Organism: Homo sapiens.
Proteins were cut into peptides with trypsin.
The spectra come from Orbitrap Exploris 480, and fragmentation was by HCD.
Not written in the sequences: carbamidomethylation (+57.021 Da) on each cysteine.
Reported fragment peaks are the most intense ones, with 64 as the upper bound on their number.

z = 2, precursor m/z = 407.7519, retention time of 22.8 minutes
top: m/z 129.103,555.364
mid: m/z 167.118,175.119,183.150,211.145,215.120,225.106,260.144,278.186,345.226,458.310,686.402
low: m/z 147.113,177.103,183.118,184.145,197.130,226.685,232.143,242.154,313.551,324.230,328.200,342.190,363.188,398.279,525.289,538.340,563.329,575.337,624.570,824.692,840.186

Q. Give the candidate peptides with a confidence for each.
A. KMPIIGR, 99%

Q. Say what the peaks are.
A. 555.364: y5, 278.186: y5^2+, 686.402: y6, 345.226: y3, 183.150: internal PI-CO, 458.310: y4, 211.145: internal PI, 175.119: y1, 260.144: b2, 538.340: y5-NH3, 328.200: y3-NH3, 232.143: y2, 324.230: internal PII

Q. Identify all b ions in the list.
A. b2.

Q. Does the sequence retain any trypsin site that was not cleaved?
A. 1 missed: after K1.

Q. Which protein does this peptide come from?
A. Sphingosine-1-phosphate lyase 1 (SGPL1, O95470), residues 80 to 86.